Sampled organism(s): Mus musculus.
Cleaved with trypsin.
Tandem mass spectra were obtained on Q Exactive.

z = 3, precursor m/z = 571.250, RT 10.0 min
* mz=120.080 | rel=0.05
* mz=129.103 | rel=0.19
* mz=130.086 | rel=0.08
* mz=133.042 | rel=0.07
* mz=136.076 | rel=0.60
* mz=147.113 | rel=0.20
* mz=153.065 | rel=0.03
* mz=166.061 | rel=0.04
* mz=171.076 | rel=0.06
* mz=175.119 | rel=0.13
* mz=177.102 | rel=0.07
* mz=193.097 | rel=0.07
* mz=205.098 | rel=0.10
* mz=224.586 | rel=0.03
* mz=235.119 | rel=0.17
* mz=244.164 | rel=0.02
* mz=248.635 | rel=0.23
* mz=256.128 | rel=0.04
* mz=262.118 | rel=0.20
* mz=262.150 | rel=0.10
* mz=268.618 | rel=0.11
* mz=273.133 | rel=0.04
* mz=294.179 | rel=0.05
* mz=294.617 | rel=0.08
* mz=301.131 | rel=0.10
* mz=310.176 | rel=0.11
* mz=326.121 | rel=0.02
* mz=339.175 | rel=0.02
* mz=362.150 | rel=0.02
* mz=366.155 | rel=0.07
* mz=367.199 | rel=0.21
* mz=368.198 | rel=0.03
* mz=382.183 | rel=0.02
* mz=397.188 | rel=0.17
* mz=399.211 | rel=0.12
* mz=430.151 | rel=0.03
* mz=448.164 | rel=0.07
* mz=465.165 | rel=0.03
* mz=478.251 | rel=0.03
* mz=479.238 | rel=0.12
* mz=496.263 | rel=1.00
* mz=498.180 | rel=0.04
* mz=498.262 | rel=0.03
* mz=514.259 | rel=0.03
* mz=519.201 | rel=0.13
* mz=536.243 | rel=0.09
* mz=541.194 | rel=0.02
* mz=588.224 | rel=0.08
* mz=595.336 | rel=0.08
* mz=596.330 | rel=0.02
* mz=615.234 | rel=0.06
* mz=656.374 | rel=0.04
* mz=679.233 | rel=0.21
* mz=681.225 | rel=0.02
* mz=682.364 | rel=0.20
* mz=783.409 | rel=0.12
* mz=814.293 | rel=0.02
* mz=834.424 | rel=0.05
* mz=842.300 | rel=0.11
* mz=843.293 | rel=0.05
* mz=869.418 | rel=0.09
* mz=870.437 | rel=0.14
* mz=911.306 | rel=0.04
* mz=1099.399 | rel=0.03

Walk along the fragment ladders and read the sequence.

At charge 3+, a precursor m/z of 571.250 gives a neutral mass of 1710.728 Da.

y series, read from the C-terminus, starting from water plus a proton (19.018):
y1 175.119: +156.101 = R
y2 262.150: +87.031 = S
y3 399.211: +137.061 = H
y4 496.263: +97.052 = P
y5 595.336: +99.073 = V
y6 682.364: +87.028 = S
y7 783.409: +101.045 = T
y8 870.437: +87.028 = S
The gap from the last y ion to the whole peptide (MH+) is 841.30, which corresponds to residues left unassigned

The b series is read from the N-terminus and starts from a proton (1.007):
b2 301.131: +300.124 = a gap (could be H + Y, or N + W, in either order)
b3 448.164: +147.033 = M(+15.99)
b4 519.201: +71.037 = A
b5 679.233: +160.032 = C(+57.02)
b6 842.300: +163.067 = Y

Partial sequence: <300.124>M(+15.99)AC(+57.02)YSTSVPHSR.

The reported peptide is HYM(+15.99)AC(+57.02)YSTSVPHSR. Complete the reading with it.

- HY: calculated 300.122, observed 300.124
The peptide's calculated mass is 1710.724 Da.

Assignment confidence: 0.99
Marked peaks: 133.042 imm(C(cam)), 136.076 imm(Y), 175.119 y1, 224.586 b3²⁺, 235.119 internal-PH, 248.635 y4²⁺, 262.150 y2, 273.133 a2, 301.131 b2, 382.183 y3-NH3, 399.211 y3, 430.151 b3-H2O, 448.164 b3, 465.165 b7²⁺, 478.251 y4-H2O, 479.238 y4-NH3, 496.263 y4, 519.201 b4, 595.336 y5, 615.234 b5-CH4SO, 679.233 b5, 682.364 y6, 783.409 y7, 842.300 b6, 870.437 y8, 911.306 b7-H2O, 1099.399 b9-H2O